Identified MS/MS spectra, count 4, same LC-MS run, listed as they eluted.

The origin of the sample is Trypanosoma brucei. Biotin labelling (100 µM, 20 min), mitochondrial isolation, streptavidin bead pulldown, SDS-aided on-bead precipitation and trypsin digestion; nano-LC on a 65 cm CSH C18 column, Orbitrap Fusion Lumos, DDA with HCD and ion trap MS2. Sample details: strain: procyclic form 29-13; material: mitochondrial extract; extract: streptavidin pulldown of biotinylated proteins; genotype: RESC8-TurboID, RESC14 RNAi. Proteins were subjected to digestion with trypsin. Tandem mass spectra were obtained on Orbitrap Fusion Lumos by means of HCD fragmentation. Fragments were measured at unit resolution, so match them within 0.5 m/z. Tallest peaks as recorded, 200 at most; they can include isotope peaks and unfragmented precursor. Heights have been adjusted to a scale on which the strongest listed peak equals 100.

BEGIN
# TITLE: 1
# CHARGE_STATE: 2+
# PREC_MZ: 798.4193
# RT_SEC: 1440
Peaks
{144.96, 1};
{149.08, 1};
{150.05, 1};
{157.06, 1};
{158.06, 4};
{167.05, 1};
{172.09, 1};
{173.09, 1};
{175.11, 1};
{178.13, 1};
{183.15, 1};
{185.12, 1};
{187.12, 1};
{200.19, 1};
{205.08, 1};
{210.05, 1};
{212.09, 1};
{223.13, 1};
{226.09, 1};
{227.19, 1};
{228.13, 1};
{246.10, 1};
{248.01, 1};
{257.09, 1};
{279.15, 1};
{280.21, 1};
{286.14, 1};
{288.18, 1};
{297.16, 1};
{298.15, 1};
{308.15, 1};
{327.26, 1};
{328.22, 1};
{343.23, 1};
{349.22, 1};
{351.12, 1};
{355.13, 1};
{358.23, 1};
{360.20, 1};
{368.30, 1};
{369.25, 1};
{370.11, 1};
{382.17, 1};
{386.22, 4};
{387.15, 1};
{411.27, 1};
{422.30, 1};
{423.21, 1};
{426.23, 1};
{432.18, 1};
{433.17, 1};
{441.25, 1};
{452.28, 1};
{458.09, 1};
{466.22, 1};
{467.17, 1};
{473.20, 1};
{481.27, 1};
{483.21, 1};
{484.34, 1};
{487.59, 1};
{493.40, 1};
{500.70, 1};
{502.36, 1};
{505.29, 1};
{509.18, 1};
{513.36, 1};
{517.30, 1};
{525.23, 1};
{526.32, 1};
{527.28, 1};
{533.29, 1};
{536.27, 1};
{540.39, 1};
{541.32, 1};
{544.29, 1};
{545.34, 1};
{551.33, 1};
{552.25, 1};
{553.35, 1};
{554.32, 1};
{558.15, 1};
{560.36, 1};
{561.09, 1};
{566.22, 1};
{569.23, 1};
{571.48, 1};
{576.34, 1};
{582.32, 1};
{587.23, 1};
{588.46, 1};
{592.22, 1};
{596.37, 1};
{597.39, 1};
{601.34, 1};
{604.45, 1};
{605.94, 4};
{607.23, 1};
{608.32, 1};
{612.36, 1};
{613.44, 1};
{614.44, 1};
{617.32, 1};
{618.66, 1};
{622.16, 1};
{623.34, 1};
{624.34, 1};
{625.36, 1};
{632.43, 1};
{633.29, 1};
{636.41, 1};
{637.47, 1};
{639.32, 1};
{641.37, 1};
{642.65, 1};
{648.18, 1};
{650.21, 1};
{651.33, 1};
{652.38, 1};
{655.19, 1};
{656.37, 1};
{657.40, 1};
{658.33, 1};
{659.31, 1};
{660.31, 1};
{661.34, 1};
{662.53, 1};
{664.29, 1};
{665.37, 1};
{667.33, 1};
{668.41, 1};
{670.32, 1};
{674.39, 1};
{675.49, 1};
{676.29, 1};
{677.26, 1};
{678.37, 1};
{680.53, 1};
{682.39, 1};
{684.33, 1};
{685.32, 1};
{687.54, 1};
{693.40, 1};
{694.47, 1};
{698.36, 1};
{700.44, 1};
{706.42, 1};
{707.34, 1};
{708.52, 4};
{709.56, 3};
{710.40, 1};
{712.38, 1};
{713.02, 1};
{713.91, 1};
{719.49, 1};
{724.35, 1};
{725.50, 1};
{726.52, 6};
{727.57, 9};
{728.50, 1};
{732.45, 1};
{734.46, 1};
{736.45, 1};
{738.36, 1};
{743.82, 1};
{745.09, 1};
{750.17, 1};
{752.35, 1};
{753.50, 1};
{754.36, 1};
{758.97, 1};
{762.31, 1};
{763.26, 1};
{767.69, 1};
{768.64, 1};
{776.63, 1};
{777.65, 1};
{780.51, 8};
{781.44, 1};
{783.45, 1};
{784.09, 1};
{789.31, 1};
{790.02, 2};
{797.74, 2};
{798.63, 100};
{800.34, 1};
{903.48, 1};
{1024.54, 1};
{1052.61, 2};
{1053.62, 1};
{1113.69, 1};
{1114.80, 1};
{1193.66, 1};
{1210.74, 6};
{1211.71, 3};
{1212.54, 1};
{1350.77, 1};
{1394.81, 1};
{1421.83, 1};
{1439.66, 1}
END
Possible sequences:
1) ATGRPPISASNPSGGAR [99%]
Calculated monoisotopic mass: 1594.8176 Da | Source protein: Uncharacterized protein (Tb11.01.1960, Q383Q9) | Location: 91-107 | Neutral mass: 1594.824 Da
Peak labels: 175.11: y(1); 343.23: y(4)-NH3; 358.23: a(4); 360.20: y(4); 368.30: b(4)-H2O; 369.25: b(4)-NH3; 386.22: b(4); 387.15: b(4) M+1; 544.29: y(6); 605.94: y(13)^2; 641.37: y(7)-NH3; 675.49: b(7)-H2O; 693.40: b(7); 780.51: b(8); 781.44: b(8) M+1; 789.31: precursor-H2O^2; 903.48: y(10); 1052.61: b(11); 1053.62: b(11) M+1; 1113.69: y(12); 1114.80: y(12) M+1; 1193.66: y(13)-NH3; 1210.74: y(13); 1211.71: y(13) M+1; 1350.77: b(15); 1421.83: b(16)

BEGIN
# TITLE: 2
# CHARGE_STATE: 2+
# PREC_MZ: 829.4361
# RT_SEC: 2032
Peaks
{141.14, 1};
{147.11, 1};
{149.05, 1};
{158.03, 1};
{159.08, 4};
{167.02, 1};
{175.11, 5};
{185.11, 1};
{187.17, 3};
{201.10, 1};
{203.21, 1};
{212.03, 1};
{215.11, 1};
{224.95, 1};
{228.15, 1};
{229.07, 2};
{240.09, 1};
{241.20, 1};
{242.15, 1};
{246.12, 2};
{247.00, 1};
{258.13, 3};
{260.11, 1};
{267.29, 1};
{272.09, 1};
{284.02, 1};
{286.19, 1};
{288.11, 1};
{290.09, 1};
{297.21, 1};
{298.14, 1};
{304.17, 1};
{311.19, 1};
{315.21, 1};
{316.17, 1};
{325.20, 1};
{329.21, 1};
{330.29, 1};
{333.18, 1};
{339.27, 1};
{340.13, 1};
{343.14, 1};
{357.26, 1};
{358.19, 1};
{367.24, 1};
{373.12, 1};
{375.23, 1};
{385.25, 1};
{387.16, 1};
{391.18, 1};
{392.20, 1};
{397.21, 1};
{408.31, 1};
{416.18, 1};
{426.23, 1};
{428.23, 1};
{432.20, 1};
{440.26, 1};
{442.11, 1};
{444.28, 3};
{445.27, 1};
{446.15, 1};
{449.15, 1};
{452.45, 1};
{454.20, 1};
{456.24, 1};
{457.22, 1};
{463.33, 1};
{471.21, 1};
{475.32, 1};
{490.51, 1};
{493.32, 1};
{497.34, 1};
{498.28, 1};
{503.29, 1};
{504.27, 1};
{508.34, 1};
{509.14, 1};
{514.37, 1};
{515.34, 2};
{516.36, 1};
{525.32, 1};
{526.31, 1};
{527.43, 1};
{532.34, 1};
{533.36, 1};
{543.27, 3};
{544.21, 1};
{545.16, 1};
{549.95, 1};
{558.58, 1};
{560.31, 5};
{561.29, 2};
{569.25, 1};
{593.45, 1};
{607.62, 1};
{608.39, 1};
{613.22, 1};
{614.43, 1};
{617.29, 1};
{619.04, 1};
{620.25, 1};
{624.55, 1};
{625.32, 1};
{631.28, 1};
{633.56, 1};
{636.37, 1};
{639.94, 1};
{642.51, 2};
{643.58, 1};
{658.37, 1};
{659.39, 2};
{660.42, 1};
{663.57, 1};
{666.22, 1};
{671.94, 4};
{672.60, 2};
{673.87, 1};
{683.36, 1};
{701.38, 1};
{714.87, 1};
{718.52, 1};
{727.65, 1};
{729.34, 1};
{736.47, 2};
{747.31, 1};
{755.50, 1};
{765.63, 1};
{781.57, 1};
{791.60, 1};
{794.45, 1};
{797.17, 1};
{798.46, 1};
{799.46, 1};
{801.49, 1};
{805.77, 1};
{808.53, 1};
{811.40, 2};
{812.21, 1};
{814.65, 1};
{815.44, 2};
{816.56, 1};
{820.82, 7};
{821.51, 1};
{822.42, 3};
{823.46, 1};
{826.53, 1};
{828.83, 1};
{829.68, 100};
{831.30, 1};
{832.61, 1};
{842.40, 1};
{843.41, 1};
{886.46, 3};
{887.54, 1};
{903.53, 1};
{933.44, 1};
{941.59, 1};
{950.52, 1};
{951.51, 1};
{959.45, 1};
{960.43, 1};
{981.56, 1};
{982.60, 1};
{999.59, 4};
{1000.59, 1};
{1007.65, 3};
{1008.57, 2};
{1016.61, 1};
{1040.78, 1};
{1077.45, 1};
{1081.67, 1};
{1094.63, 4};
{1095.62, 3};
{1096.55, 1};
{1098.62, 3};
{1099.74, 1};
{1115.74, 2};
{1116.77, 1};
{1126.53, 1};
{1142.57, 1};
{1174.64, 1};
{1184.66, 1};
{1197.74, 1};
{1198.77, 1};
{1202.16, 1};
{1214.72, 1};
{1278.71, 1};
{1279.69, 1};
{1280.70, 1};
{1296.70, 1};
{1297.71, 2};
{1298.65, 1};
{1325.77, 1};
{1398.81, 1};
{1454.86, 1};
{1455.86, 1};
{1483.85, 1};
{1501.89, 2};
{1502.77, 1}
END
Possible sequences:
1) SVEQVVLANGESNRR [99%]
Calculated monoisotopic mass: 1656.8543 Da | Source protein: Uncharacterized protein (Tb08.5H5.480, Q57UJ2) | Location: 1669-1683 | Neutral mass: 1656.858 Da
Peak labels: 159.08: a(2); 175.11: y(1); 187.17: b(2); 288.11: a(3); 316.17: b(3); 416.18: a(4); 426.23: b(4)-H2O; 444.28: b(4); 452.45: y(8)^2; 514.37: y(4)-H2O; 525.32: b(5)-H2O; 532.34: y(4); 533.36: y(4) M+1; 543.27: b(5); 544.21: b(5) M+1; 558.58: y(10)^2; 614.43: a(6); 642.51: b(6); 643.58: b(6) M+1; 671.94: y(12)^2; 718.52: y(6); 736.47: y(13)^2; 755.50: b(7); 808.53: b(8)-H2O; 820.82: precursor-H2O^2; 826.53: b(8); 832.61: y(7); 903.53: y(8); 1016.61: y(9); 1115.74: y(10); 1116.77: y(10) M+1; 1126.53: b(11); 1214.72: y(11); 1325.77: y(12)-NH3; 1454.86: y(13)-NH3; 1455.86: y(13)-NH3 M+1; 1483.85: b(14)

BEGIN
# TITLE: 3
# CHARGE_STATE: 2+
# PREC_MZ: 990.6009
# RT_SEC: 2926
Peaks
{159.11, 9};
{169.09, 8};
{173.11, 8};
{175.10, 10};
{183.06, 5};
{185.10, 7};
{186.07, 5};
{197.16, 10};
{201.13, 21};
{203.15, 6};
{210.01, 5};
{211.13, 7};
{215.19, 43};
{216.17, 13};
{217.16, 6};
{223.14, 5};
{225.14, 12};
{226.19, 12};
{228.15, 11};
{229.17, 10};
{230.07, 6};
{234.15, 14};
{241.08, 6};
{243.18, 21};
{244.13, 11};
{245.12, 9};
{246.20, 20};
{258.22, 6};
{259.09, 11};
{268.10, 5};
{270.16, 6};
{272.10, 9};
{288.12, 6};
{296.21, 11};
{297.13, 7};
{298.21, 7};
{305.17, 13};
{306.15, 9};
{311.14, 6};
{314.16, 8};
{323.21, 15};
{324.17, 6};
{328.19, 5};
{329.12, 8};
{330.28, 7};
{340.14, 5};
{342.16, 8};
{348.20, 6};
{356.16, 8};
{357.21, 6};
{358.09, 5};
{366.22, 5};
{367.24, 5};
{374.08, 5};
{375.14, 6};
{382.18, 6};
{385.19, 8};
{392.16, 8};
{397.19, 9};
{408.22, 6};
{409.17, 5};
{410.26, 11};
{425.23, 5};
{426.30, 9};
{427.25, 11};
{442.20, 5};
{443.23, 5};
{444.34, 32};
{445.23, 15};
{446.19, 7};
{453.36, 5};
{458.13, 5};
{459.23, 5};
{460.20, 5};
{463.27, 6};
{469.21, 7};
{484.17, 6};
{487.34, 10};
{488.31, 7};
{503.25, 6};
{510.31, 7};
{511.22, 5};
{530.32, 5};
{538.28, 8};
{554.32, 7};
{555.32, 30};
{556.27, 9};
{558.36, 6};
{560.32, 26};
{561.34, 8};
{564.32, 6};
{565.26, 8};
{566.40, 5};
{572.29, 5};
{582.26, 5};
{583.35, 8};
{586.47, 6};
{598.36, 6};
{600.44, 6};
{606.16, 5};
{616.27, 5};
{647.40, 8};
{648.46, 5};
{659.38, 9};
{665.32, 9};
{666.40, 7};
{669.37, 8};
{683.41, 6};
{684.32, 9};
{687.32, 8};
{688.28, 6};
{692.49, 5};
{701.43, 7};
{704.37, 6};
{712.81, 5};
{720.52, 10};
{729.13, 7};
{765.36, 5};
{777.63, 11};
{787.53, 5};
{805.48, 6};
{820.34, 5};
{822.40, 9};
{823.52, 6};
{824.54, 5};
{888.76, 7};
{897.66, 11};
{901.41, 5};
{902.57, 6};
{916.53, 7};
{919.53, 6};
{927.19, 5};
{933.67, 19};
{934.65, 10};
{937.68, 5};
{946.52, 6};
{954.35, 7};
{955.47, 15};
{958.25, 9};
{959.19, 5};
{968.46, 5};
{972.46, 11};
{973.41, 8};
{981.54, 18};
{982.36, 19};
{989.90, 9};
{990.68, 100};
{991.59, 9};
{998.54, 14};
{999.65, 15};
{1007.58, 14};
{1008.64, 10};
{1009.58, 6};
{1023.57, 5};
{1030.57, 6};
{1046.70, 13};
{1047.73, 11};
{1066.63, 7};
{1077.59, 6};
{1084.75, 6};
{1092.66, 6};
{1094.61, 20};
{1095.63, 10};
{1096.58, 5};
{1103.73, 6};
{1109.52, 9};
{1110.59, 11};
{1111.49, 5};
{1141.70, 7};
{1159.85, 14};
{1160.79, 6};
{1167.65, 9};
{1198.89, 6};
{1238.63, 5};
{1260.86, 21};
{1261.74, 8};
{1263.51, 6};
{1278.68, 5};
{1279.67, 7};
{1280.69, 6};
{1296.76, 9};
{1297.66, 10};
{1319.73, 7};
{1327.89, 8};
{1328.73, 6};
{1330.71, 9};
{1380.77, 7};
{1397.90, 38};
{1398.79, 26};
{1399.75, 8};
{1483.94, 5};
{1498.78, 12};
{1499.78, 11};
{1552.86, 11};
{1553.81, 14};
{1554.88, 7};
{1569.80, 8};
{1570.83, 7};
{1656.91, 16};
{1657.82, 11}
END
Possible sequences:
1) KLNNIHTILPVLNHVVR [85%]
Calculated monoisotopic mass: 1979.1792 Da | Source protein: Chaperonin HSP60, mitochondrial (HSP60, Q37683) | Location: 233-249 | Neutral mass: 1979.187 Da
Peak labels: 175.10: y(1); 225.14: b(2)-NH3; 356.16: b(3); 453.36: b(4)-NH3; 510.31: y(4); 583.35: b(5); 692.49: a(6); 720.52: b(6); 933.67: y(8); 981.54: precursor-H2O^2; 1046.70: y(9); 1159.85: y(10); 1160.79: y(10) M+1; 1260.86: y(11); 1261.74: y(11) M+1; 1397.90: y(12); 1398.79: y(12) M+1

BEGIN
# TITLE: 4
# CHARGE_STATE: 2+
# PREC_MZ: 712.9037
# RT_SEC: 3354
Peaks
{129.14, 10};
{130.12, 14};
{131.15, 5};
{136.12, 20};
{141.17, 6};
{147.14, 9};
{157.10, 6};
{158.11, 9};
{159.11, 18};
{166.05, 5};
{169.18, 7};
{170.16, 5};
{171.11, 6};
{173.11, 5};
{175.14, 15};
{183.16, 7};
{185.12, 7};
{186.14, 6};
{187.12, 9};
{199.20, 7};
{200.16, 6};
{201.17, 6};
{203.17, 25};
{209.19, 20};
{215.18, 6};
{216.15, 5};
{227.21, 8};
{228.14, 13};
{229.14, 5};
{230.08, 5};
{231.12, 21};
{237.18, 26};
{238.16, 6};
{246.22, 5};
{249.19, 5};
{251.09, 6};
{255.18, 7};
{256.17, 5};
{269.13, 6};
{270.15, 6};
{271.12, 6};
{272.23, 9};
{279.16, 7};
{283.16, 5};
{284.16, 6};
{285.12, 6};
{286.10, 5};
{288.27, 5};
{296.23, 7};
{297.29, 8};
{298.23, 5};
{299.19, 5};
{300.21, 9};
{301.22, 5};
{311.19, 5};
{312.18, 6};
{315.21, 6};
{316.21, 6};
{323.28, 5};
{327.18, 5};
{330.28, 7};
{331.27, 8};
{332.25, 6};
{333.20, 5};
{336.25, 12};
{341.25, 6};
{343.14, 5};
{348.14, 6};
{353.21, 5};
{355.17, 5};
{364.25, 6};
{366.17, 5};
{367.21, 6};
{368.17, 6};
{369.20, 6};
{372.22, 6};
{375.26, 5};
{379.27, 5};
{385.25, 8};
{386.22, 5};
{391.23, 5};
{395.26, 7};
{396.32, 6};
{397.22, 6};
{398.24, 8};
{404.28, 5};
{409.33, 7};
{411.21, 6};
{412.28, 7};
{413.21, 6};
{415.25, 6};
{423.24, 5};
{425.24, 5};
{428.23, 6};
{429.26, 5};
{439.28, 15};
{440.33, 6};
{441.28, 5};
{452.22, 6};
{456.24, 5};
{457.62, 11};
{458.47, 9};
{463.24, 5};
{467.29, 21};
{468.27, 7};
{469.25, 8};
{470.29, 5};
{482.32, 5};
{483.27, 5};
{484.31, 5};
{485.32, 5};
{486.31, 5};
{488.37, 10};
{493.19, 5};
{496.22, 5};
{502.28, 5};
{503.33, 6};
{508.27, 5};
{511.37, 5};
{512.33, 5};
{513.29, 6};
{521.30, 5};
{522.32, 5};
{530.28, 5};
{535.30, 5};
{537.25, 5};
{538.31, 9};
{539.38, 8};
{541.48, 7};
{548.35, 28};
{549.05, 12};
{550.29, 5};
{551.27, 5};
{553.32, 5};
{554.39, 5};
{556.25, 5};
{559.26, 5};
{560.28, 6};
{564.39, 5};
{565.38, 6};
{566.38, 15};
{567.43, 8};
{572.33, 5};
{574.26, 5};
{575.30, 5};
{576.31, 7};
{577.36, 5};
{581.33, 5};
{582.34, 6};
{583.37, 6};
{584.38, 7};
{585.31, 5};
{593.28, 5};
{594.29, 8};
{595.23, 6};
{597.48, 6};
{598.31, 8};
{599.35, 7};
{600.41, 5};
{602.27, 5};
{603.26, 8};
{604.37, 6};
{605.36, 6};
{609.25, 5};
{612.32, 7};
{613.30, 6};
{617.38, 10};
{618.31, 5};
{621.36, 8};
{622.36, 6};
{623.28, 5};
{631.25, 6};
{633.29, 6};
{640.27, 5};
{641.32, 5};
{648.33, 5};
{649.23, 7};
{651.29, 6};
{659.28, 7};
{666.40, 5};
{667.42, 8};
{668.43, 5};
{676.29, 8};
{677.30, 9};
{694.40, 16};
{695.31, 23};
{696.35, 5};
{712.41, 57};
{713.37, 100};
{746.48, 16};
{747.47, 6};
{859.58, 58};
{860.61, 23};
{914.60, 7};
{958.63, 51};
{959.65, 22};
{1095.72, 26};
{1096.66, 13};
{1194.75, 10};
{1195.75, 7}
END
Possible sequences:
1) MVVHVLEELSLR [99%]
Calculated monoisotopic mass: 1423.7857 Da | Source protein: Uncharacterized protein (Tb08.5H5.480, Q57UJ2) | Location: 1373-1384 | Neutral mass: 1423.793 Da
Peak labels: 175.14: y(1); 203.17: a(2); 231.12: b(2); 288.27: y(2); 330.28: b(3); 375.26: y(3); 439.28: a(4); 467.29: b(4); 468.27: b(4) M+1; 488.37: y(4); 548.35: b(5)-H2O or y(9)^2; 566.38: b(5); 567.43: b(5) M+1; 617.38: y(5); 618.31: y(5) M+1; 746.48: y(6); 747.47: y(6) M+1; 859.58: y(7); 860.61: y(7) M+1; 958.63: y(8); 959.65: y(8) M+1; 1095.72: y(9); 1096.66: y(9) M+1; 1194.75: y(10); 1195.75: y(10) M+1